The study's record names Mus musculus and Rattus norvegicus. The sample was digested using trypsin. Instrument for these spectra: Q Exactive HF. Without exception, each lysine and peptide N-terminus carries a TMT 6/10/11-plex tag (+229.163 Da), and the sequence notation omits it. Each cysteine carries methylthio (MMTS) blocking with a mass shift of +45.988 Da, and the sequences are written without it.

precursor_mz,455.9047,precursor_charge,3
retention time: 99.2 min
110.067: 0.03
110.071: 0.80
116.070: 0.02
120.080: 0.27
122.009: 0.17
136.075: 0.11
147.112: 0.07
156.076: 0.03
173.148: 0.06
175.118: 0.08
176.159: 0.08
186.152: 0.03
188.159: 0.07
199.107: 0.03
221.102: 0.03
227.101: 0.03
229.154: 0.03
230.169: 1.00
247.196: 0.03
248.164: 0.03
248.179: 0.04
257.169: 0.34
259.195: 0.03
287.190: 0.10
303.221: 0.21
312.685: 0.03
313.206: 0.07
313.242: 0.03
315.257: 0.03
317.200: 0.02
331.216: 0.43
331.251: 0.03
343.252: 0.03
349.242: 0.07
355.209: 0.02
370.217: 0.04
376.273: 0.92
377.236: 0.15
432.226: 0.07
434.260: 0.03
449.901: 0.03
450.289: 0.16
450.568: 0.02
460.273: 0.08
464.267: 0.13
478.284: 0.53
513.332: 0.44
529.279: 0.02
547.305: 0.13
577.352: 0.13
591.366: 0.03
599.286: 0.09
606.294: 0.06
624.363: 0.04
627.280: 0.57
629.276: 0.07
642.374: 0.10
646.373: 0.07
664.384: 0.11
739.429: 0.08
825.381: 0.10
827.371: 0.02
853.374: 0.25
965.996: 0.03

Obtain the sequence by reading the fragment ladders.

The precursor sits at m/z 455.9047 with charge 3+, so the neutral mass is 1364.692 Da.

y series read C-terminus first; origin at water plus a proton (19.018):
y1 376.273: +357.255 = K(+229.16)
y2 513.332: +137.059 = H
y3 642.374: +129.042 = E
y4 739.429: +97.055 = P
Delta mass, final y ion to intact peptide (MH+): 626.27 = a stretch of undetermined residues

Beginning at a proton (1.007), read the b ions from the N-terminus:
b1 331.216: +330.209 = T with the terminal +229.16
b2 478.284: +147.068 = F
b3 627.280: +148.996 = C(+45.99)
b5 853.374: +226.094 = possibly E + P (order not shown)
Difference between MH+ less water and the last b ion: 494.31 = possibly H + K(+229.16) (order not shown)

TFCPEHK is the matched peptide, and its calculated mass is 1364.699 Da.

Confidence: very high, 99%
Explained peaks:
mz,ion
110.071,imm. H
120.080,imm. F
199.107,internal PE-28
227.101,internal PE
230.169,whole tag
257.169,y2^2
303.221,a1
312.685,y3-18^2
331.216,b1
370.217,y4^2
376.273,y1
449.901,parent-18^3
450.289,a2
460.273,b2-18
478.284,b2
513.332,y2
599.286,a3
624.363,y3-18
627.280,b3
642.374,y3
739.429,y4
825.381,a5
853.374,b5